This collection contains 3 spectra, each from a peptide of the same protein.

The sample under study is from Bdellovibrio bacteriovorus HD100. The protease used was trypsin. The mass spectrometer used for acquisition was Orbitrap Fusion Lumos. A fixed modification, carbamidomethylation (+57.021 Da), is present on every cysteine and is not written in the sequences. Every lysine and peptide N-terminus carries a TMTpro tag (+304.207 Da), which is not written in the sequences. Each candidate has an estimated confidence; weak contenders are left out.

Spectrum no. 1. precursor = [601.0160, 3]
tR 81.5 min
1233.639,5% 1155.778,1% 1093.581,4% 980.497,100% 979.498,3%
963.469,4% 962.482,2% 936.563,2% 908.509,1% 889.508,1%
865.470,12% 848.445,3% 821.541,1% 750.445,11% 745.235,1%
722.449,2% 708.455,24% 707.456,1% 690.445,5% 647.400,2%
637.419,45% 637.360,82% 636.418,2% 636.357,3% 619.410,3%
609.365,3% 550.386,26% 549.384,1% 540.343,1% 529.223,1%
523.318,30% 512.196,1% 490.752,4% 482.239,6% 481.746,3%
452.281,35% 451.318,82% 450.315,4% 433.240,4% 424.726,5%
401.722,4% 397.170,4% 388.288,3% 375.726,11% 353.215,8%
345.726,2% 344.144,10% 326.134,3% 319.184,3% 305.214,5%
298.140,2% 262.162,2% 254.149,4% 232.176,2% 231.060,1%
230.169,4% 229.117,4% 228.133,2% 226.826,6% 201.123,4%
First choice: FANLDDLASVK
Conf.: very strong, 99%
Peak annotations:
201.123  internal-LD-CO
228.133  internal-NL
229.117  internal-LD
231.060  internal-DD
305.214  tag ion
344.144  internal-LDD
345.726  y4-H2O^2+
451.318  y1
452.281  b1
523.318  b2
550.386  y2
609.365  a3
619.410  y3-H2O
637.360  b3
637.419  y3
690.445  y4-H2O
708.455  y4
722.449  a4
750.445  b4
821.541  y5
848.445  b5-NH3
865.470  b5
936.563  y6
962.482  b6-H2O
963.469  b6-NH3
980.497  b6
1093.581  b7
1233.639  b9-H2O

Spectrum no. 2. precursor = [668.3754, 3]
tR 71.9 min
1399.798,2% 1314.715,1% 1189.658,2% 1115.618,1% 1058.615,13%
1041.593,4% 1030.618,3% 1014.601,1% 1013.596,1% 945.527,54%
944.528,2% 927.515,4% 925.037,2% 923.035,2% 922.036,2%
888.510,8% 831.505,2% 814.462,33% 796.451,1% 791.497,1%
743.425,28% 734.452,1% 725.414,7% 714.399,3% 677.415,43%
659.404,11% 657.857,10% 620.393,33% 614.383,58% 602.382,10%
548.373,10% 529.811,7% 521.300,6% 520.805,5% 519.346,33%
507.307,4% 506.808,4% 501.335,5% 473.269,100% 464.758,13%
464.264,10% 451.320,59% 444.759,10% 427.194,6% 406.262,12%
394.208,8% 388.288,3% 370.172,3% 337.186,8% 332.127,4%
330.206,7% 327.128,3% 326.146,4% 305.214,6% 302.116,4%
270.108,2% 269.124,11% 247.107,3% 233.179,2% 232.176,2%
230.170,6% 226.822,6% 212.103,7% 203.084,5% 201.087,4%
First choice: TITGPNGLMAEYK
Conf.: very strong, 99%
Peak annotations:
201.087  internal-AE
203.084  internal-MA
212.103  internal-PN
269.124  internal-GPN
305.214  tag ion
326.146  internal-GPNG
332.127  internal-MAE
370.172  internal-TGPN
406.262  b1
451.320  y1
501.335  b2-H2O
519.346  b2
602.382  b3-H2O
614.383  y2
620.393  b3
659.404  b4-H2O
677.415  b4
725.414  y3-H2O
743.425  y3
796.451  y4-H2O
814.462  y4
888.510  b6
927.515  b7-H2O
945.527  b7
1030.618  a8
1041.593  b8-NH3
1058.615  b8
1115.618  y7
1189.658  b9

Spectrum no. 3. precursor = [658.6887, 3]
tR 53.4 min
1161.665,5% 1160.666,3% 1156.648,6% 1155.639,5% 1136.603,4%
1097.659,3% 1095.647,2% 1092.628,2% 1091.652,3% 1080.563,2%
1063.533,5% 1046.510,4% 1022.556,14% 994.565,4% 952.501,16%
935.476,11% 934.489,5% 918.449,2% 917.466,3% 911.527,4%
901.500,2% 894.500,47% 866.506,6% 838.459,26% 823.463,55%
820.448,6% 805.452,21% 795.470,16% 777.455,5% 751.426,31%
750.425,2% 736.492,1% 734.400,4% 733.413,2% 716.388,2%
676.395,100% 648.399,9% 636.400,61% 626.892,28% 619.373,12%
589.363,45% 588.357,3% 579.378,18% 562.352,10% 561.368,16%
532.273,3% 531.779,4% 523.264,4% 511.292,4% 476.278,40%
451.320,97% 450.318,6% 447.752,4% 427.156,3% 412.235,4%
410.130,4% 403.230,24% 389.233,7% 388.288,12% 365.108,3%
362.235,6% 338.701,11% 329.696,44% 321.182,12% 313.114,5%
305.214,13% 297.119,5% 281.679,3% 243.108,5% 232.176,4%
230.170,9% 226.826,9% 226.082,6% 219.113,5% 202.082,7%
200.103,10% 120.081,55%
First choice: GNLSFAQNSDGQK
Conf.: very strong, 99%
Peak annotations:
120.081  F immonium
200.103  internal-AQ
202.082  internal-NS
219.113  internal-FA
243.108  internal-QN
281.679  y2-NH3^2+
305.214  tag ion
362.235  b1
451.320  y1
476.278  b2
531.779  y7-H2O^2+
532.273  y7-NH3^2+
561.368  a3
562.352  y2-NH3
579.378  y2
589.363  b3
619.373  y3-NH3
636.400  y3
648.399  a4
676.395  b4
733.413  y4-H2O
734.400  y4-NH3
751.426  y4
795.470  a5
805.452  b5-H2O
820.448  y5-H2O
823.463  b5
838.459  y5
866.506  a6
894.500  b6
934.489  y6-H2O
935.476  y6-NH3
952.501  y6
994.565  a7
1022.556  b7
1063.533  y7-NH3
1080.563  y7
1136.603  b8

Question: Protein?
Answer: Similar to cell wall-associated protein wapA (Bd0109, Q6MRH5).

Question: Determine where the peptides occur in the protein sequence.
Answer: TITGPNGLMAEYK (237-249), FANLDDLASVK (250-260), GNLSFAQNSDGQK (449-461).

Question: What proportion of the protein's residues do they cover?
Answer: They account for 37 of the protein's 550 residues (7%).